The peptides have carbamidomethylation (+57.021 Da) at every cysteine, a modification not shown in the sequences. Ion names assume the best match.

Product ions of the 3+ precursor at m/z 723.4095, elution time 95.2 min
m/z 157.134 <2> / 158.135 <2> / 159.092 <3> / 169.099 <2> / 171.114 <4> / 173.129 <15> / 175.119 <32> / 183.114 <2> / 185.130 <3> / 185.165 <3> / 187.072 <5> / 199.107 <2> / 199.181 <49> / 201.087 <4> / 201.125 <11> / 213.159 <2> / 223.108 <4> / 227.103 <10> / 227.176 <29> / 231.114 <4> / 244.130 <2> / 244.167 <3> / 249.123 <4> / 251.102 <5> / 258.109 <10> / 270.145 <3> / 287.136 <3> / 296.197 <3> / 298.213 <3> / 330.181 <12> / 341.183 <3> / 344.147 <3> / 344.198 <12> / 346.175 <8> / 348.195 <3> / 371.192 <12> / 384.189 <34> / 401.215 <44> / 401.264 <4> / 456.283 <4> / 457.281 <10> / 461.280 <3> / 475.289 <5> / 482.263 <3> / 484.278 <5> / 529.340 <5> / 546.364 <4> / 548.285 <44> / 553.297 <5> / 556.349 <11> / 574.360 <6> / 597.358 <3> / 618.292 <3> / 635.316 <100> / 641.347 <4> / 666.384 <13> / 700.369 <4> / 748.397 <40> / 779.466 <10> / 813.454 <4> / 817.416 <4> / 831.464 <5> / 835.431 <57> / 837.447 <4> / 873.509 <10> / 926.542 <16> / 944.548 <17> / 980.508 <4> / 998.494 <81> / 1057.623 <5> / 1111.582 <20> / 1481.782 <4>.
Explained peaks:
635.316	y(5)
998.494	y(8)
835.431	y(7)
199.181	a(2)
548.285	y(4)
401.215	y(3)
748.397	y(6)
384.189	y(3)-NH3
175.119	y(1)
227.176	b(2)
1111.582	y(9)
944.548	b(9)
926.542	b(9)-H2O
173.129	internal TV-CO
371.192	internal LGEA
330.181	internal FTV-H2O
556.349	b(5)-H2O
201.125	internal TV
873.509	b(8)
227.103	internal PE
457.281	b(4)-H2O
258.109	internal GEA
574.360	b(5)
187.072	internal GE
1057.623	b(10)
251.102	internal YS
475.289	b(4)
223.108	internal YS-CO
201.087	internal EA
1481.782	y(13)
231.114	internal FT-H2O
817.416	y(7)-H2O
546.364	a(5)
171.114	internal LG
249.123	internal FT
348.195	internal FTV
618.292	y(5)-NH3
185.165	internal VL-CO
461.280	internal LFTV
287.136	y(2)-NH3
298.213	internal ALI
185.130	internal AL
199.107	internal PE-CO
183.114	internal TV-H2O
213.159	internal VL
157.134	internal AL-CO
Proposed peptide: LLFTVLGEALIYSLSFPER 99%
Molecular formula: C104H162N22O28
Share of listed intensity explained: 86%
Backbone bonds with an ion: 14 of 18
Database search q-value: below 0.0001
From protein: Aladin (Aaas, P58742)
Precursor neutral mass: 2167.207 Da

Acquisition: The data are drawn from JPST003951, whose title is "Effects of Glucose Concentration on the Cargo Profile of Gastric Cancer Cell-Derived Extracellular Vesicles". Sample organism: Mus musculus. Recorded for this sample: strain: GAN-KP gastric cancer cells; material: extracellular vesicles from conditioned medium. The proteins were cleaved with trypsin. The instrument in this experiment was Q Exactive.